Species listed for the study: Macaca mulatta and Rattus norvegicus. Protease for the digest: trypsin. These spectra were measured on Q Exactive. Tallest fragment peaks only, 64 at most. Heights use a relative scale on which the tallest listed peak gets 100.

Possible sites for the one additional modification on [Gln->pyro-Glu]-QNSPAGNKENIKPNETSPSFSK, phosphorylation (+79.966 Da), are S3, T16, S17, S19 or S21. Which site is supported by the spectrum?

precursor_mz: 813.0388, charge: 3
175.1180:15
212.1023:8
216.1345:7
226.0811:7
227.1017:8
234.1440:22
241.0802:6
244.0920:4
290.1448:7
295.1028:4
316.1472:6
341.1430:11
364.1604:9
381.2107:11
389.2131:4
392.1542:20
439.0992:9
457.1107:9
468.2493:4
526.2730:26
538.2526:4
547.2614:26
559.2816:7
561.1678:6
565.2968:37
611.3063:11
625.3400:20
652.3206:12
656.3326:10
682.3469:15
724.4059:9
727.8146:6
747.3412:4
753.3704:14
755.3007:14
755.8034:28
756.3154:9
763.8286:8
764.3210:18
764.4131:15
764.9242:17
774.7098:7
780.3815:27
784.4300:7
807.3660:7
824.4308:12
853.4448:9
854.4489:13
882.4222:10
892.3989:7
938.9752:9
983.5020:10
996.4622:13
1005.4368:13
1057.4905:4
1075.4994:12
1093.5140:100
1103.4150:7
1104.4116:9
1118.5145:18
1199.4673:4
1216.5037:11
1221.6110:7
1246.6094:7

The modified residue is S3: [Gln->pyro-Glu]-QNS[Phospho]PAGNKENIKPNETSPSFSK. S3, not T16, is consistent with y10^2 at 547.2614, y7 at 753.3704 and y10 at 1093.5140. y10^2 at 547.2614, y7 at 753.3704 and y10 at 1093.5140 can be explained by S3 but not by S17. ion(s): y10^2 at 547.2614, y5 at 565.2968 and y10 at 1093.5140 | fits: S3 | does not fit: S19.

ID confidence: 0.99
Annotated peaks:
| m/z | ion |
|---|---|
| 212.1023 | internal-PN |
| 216.1345 | y2-H2O |
| 226.0811 | b2 |
| 234.1440 | y2 |
| 244.0920 | internal-EN |
| 295.1028 | b3-H3PO4 |
| 341.1430 | internal-PNE |
| 381.2107 | y3 |
| 392.1542 | b4-H3PO4 |
| 468.2493 | y4 |
| 538.2526 | y10-H2O^2 |
| 547.2614 | y10^2 |
| 561.1678 | b5 |
| 565.2968 | y5 |
| 611.3063 | y11^2 |
| 652.3206 | y6 |
| 682.3469 | y19^3 |
| 753.3704 | y7 |
| 780.3815 | prec-H3PO4^3 |
| 807.3660 | prec-NH3^3 |
| 853.4448 | y15^2 |
| 882.4222 | y8 |
| 938.9752 | y17^2 |
| 996.4622 | y9 |
| 1005.4368 | b10-H3PO4 |
| 1075.4994 | y10-H2O |
| 1093.5140 | y10 |
| 1103.4150 | b10 |
| 1104.4116 | b10 M+1 |
| 1118.5145 | b11-H3PO4 |
| 1199.4673 | b11-NH3 |
| 1216.5037 | b11 |
| 1221.6110 | y11 |
| 1246.6094 | b12-H3PO4 |